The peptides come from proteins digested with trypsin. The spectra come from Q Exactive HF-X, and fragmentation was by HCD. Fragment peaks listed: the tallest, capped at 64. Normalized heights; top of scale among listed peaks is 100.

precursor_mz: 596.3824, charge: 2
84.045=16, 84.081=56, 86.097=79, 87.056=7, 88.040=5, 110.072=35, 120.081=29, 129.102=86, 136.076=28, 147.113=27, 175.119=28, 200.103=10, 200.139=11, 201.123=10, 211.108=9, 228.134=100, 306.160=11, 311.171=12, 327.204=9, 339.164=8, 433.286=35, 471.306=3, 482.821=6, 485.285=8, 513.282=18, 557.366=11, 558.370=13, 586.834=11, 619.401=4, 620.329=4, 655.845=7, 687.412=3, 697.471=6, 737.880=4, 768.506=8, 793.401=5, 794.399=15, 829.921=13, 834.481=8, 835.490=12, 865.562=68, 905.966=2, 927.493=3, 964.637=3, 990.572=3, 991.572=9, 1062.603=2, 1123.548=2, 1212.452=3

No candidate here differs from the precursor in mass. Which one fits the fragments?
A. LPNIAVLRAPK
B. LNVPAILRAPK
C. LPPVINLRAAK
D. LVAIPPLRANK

B. Ion types: b and y; matched: 2 for A, 10 for B, 2 for C and 1 for D.

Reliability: 0.99
Fragment annotation: immonium K-NH3 = 84.081 | immonium L/I = 86.097 | immonium N = 87.056 | y1-H2O = 129.102 | y1 = 147.113 | a2 = 200.139 | b2-NH3 = 211.108 | b2 = 228.134 | internal-NVP = 311.171 | b3 = 327.204 | y8++ = 433.286 | y4 = 471.306 | y9++ = 482.821 | y6 = 697.471 | y7 = 768.506 | y8 = 865.562 | y9 = 964.637